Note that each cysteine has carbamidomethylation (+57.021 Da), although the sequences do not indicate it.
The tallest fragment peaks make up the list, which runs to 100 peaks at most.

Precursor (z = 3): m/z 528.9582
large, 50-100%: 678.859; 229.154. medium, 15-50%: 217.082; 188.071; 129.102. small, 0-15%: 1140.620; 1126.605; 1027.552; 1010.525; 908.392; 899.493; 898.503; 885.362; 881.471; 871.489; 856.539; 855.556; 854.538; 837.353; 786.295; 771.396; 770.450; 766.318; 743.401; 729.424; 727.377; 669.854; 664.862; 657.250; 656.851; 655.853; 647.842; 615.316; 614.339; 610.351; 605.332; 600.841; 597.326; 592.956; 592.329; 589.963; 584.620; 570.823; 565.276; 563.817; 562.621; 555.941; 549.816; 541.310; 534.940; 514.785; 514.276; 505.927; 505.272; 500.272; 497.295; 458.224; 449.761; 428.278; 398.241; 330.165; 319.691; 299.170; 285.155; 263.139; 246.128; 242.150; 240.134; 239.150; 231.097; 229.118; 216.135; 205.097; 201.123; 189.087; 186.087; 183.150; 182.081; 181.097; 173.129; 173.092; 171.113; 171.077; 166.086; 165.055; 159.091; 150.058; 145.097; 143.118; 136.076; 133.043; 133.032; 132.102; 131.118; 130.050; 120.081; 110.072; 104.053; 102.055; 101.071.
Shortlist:
1. SEIQKGVREVTEPL: 0.99
Modified residues: none | Molecular formula: C68H117N19O24 | Error: +0.6 ppm | Matched intensity: 49% | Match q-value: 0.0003 | Precursor neutral mass: 1583.853 Da
Peak identities: 101.071 [imm Q], 102.055 [imm E], 132.102 [y1], 173.129 [VT-CO internal], 189.087 [a2], 201.123 [VT internal], 217.082 [b2], 229.118 [EV internal], 229.154 [y2], 231.097 [TE internal], 242.150 [IQ internal], 285.155 [b5-NH3(2+)], 330.165 [b3], 449.761 [b8(2+)], 458.224 [b4], 500.272 [y9(2+)], 505.272 [b9-H2O(2+)], 514.276 [b9(2+)], 563.817 [b10(2+)], 605.332 [b11-H2O(2+)], 614.339 [b11(2+)], 669.854 [b12-H2O(2+)], 678.859 [b12(2+)], 727.377 [b13(2+)], 881.471 [b8-NH3], 898.503 [b8], 1010.525 [b9-NH3], 1027.552 [b9], 1126.605 [b10]

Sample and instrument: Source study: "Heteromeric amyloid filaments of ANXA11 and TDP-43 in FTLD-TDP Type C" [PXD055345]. The sample under study is from Homo sapiens. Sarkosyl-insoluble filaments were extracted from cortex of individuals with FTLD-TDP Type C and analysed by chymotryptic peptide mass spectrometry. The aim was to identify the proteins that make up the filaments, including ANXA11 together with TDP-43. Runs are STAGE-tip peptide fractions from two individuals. Recorded for this sample: material: prefrontal cortex, sarkosyl-insoluble filament extract; clinical group: FTLD-TDP type C; extract: sarkosyl-insoluble, chymotrypsin digest; fraction: 1. Digested with chymotrypsin. Instrument: Q Exactive Plus (fragmentation by HCD).